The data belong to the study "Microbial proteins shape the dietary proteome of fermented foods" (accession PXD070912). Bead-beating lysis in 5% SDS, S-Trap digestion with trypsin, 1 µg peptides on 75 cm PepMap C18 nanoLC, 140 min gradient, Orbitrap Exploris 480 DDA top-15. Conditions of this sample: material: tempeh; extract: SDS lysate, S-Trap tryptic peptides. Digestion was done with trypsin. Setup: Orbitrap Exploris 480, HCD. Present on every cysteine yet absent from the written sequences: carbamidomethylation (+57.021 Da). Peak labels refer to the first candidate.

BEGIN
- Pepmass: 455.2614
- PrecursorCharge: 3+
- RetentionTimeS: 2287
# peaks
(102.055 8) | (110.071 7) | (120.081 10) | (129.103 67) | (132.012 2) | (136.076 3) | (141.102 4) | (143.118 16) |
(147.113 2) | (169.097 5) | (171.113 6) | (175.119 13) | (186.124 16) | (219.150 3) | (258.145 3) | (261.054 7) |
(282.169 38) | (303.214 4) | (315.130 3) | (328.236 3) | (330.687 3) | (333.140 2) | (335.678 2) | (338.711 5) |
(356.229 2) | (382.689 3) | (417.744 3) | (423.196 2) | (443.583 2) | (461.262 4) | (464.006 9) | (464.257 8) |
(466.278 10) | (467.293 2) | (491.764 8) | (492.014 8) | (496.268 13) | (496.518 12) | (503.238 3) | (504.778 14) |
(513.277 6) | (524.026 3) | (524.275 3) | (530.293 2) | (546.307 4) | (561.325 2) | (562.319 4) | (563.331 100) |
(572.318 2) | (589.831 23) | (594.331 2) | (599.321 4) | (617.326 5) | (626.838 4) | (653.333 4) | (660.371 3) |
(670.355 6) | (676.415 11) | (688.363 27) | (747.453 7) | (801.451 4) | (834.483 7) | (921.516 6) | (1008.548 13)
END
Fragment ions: 563.331 = y4, 282.169 = y4++, 688.363 = b8, 589.831 = y11++, 143.118 = internal-GI-CO, 186.124 = b2, 504.778 = y9++, 496.268 = y9-NH3++, 175.119 = y1, 1008.548 = y9, 676.415 = y5, 466.278 = y3, 834.483 = y7, 747.453 = y6, 670.355 = b8-H2O, 171.113 = internal-GI, 921.516 = y8, 617.326 = b7, 338.711 = y5++, 169.097 = b2-NH3, 461.262 = y8++, 599.321 = b7-H2O, 801.451 = b9, 546.307 = y4-NH3, 303.214 = y2, 258.145 = internal-GIS, 136.076 = imm. Y, 417.744 = y7++, 328.236 = a4, 660.371 = a8, 561.325 = y10++, 333.140 = internal-SSSA, 530.293 = b6, 335.678 = b8-H2O++, 356.229 = b4
Peptide matches: {"GKGISSSALPYKR": 0.99}
Elemental formula: C60H102N18O18
Theoretical neutral mass: 1362.7619 Da
Error: +0.3 ppm
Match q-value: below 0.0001
Residues the ladder does not order: G1-K2